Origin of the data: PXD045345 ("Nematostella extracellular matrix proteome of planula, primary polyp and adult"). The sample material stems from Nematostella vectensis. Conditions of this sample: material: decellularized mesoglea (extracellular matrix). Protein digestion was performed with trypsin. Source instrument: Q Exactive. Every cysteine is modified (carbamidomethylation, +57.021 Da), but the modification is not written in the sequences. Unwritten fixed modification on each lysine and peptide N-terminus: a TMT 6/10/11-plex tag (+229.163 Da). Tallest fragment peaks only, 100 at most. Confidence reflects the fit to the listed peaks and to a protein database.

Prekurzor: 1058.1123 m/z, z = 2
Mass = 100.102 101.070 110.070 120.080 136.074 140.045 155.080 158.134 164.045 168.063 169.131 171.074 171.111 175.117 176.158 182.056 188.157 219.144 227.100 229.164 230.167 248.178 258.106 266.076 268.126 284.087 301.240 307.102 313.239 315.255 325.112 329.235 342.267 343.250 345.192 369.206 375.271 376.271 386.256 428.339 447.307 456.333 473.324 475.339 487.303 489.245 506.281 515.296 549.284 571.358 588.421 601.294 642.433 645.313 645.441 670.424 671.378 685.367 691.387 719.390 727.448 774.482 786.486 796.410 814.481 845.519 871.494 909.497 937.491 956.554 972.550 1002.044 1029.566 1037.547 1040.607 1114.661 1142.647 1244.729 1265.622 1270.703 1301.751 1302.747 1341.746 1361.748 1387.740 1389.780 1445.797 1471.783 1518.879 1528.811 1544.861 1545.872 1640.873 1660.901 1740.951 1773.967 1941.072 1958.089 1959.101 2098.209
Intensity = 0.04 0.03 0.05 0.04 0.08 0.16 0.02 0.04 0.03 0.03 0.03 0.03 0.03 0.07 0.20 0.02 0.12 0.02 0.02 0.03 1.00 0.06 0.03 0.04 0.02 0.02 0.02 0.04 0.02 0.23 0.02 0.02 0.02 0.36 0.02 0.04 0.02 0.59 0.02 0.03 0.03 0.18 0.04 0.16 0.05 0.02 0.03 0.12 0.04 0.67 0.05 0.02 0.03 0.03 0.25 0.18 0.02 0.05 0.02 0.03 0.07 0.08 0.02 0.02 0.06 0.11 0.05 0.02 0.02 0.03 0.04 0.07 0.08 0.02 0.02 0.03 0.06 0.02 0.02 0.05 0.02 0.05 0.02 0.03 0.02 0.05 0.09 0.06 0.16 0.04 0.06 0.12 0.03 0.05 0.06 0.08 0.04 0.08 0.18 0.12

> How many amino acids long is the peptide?
17 amino acid residues.

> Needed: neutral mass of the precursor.
The value is 2114.210 Da, the product of (m/z − 1.00728) and 2.

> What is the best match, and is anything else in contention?
1) ILDVGSGTGLQAEGLVK (highly likely, 90%)

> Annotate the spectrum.
101.07  immonium Q
171.11  internal GL
230.17  cleaved tag
258.11  internal AEG
315.26  a1
343.25  b1
376.27  y1
428.34  a2
456.33  b2
475.34  y2
571.36  b3
588.42  y3
642.43  a4
645.44  y4
670.42  b4
727.45  b5
774.48  y5
786.49  a6
814.48  b6
845.52  y6
871.49  b7
956.55  y7-NH3
972.55  b8
1029.57  b9
1142.65  b10
1244.73  y10
1270.70  b11
1301.75  y11
1341.75  b12
1445.80  y13
1544.86  y14
1640.87  b15

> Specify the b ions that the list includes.
b1, b2, b3, b4, b5, b6, b7, b8, b9, b10, b11, b12 and b15.

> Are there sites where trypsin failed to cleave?
No, none.